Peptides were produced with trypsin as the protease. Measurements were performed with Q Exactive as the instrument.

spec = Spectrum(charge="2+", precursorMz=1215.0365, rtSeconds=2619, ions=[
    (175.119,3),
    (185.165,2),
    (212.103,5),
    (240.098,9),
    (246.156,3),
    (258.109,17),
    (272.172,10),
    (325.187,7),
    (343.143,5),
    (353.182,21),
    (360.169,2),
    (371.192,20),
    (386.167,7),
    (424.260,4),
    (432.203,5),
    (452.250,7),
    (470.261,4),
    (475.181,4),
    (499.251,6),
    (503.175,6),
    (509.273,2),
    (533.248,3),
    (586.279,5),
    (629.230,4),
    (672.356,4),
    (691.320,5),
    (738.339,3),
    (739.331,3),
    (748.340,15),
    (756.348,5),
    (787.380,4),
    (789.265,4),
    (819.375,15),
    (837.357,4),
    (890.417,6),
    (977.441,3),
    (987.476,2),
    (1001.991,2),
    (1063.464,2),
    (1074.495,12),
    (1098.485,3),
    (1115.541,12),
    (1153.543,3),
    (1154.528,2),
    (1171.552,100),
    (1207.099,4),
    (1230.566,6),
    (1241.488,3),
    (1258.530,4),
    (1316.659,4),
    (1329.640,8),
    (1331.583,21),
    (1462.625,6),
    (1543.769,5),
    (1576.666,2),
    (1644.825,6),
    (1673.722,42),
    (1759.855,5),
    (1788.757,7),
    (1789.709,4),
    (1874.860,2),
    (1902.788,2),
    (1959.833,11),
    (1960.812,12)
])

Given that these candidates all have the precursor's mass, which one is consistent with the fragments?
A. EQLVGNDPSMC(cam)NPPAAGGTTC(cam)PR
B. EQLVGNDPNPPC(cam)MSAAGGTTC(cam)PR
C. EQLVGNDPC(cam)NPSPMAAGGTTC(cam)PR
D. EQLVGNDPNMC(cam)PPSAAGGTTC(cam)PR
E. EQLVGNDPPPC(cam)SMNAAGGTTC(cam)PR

Option D, EQLVGNDPNMC(cam)PPSAAGGTTC(cam)PR. b and y ions that find a matching peak: 19 for A, 20 for B, 18 for C, 25 for D and 18 for E.

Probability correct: 0.99
Fragment annotation:
175.119 y1
212.103 internal PN
240.098 b2-H2O
258.109 b2
272.172 y2
343.143 internal PNM
353.182 b3-H2O
371.192 b3
386.167 internal VGND
432.203 y3
452.250 b4-H2O
470.261 b4
503.175 internal PNMC(cam)
509.273 b5-H2O
533.248 y4
586.279 y12²⁺
691.320 y6
738.339 b7-H2O
739.331 b7-NH3
748.340 y7
756.348 b7
819.375 y8
837.357 y16²⁺
890.417 y9
977.441 y10
1074.495 y11
1098.485 b10
1153.543 y12-H2O
1154.528 y12-NH3
1171.552 y12
1241.488 b11-NH3
1258.530 b11
1331.583 y13
1462.625 y14
1576.666 y15
1673.722 y16
1788.757 y17
1902.788 y18